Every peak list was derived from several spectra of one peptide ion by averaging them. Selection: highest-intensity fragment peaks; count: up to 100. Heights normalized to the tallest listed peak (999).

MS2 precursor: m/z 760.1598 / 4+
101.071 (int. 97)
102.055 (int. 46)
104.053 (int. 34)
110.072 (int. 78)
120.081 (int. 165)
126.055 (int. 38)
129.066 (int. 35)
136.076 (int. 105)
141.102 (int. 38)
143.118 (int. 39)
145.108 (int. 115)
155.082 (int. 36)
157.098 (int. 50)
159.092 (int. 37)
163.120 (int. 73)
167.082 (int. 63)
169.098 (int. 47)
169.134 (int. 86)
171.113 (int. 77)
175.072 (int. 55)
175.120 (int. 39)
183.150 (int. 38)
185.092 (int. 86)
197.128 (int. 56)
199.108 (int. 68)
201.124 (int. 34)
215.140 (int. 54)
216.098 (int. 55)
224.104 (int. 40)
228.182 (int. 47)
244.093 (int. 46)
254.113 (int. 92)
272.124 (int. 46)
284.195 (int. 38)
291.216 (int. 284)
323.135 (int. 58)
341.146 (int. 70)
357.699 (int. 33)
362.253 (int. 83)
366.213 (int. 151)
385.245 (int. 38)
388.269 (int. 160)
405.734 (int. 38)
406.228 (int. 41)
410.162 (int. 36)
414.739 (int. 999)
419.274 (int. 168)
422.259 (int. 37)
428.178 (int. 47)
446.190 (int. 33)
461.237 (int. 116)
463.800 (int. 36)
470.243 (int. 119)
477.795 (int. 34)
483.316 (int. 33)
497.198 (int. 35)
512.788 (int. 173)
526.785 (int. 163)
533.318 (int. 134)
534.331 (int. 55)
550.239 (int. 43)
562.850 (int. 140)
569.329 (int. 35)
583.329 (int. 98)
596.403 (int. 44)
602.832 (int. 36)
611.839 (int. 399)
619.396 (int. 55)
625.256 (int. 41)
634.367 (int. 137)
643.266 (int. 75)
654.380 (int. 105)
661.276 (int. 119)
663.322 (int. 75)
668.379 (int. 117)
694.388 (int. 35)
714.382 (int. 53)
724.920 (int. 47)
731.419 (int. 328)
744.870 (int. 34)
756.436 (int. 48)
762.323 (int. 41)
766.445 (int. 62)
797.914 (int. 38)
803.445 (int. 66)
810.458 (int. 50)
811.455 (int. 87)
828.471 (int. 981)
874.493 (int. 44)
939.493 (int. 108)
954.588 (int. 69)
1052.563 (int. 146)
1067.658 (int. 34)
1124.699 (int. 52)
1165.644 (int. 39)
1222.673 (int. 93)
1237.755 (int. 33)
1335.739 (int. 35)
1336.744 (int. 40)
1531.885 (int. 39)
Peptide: [iTRAQ4plex]-RLSLTS[Phospho]GLIGILTPSSSSSQPPTNGAK[iTRAQ4plex]
P(correct): 0.45
Lower-ranked matches: [iTRAQ4plex]-RLS[Phospho]LTSGLIGILTPSSSSSQPPTNGAK[iTRAQ4plex], 0.30; [iTRAQ4plex]-RLSLT[Phospho]SGLIGILTPSSSSSQPPTNGAK[iTRAQ4plex], 0.25
These differ only in where the modification sits.
Protein's organism: Mus musculus
Ions assigned (top candidate):
immonium Q 101.071
internal GA 129.066
internal GL-CO 143.118
tag ion 145.108
internal PS-CO 157.098
internal PS-H2O 167.082
internal GL 171.113
internal SS 175.072
internal PS 185.092
internal LT-H2O 197.128
internal TP 199.108
internal LS 201.124
internal LT 215.140
internal SQ 216.098
internal PSS-H2O 254.113
internal PSS 272.124
internal GLI 284.195
y1 291.216
y6-NH3^2+ 357.699
y2 362.253
y6^2+ 366.213
internal GILT 385.245
y7-H2O^2+ 405.734
y7-NH3^2+ 406.228
y7^2+ 414.739
y3 419.274
internal PSSSS 446.190
b7-H2O^2+ 461.237
b7^2+ 470.243
b8-H3PO4^2+ 477.795
b3-H2O 483.316
b8^2+ 526.785
y4 533.318
b10-H3PO4^2+ 562.850
b9^2+ 583.329
b4-H2O 596.403
b10-H2O^2+ 602.832
b10^2+ 611.839
b11-H3PO4^2+ 619.396
y5 634.367
b11^2+ 668.379
b12^2+ 724.920
y6 731.419
y14^2+ 744.870
b13-H2O^2+ 766.445
y7-H2O 810.458
y7 828.471
b8-H3PO4 954.588
b8 1052.563
b10-H3PO4 1124.699
b9 1165.644
b10 1222.673
b13-H2O 1531.885

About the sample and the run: Species of origin: Mus musculus. Precursors were fragmented using HCD.